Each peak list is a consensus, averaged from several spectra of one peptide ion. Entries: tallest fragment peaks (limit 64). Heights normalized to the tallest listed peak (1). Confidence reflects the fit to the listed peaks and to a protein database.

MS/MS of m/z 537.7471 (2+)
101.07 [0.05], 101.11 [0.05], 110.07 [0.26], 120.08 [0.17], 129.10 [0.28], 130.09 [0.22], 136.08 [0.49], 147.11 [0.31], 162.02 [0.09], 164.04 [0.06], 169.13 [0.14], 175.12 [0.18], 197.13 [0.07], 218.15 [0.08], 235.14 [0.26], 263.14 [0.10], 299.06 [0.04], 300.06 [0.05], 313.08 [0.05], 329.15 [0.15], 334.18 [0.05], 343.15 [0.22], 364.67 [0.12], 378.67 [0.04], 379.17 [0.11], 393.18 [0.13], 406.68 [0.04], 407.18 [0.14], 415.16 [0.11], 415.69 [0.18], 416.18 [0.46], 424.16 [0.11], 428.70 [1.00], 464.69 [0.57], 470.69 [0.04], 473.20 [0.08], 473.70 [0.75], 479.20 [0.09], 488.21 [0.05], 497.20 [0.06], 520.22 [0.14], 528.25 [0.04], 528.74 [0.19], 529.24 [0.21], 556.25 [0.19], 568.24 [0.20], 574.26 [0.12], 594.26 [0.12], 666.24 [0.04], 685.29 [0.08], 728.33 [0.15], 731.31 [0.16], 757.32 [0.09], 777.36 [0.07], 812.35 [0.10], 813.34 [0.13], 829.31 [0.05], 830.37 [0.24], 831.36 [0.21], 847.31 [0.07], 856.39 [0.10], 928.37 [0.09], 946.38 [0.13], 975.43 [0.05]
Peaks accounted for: 147.11 [y1 +K], 812.35 [y8], 406.68 [y8++], 975.43 [y9 +Y], 488.21 [y9++], 263.14 [b2 +VY], 334.18 [b3 +A], 685.29 [b6 +AIE(k)], 813.34 [b8 +AG], 928.37 [b9 +D], 129.10 [y1-H2O], 130.09 [y1-NH3], 479.20 [y9-H2O++], 235.14 [a2], 528.74 [parent-H2O++], 529.24 [parent-NH3++], 101.11 [immonium K], 136.08 [immonium Y]
Ranking:
1) VYAAIEAGDK + a potassium ion in place of a proton (+37.956 Da) (site open) - 0.99
Source protein: Small ribosomal subunit protein bS20 (rpsT, P0A7U7) | Protein positions: 35-44 | Protein's organism: Escherichia coli

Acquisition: The sample originates from Escherichia coli. Fragmentation technique: HCD.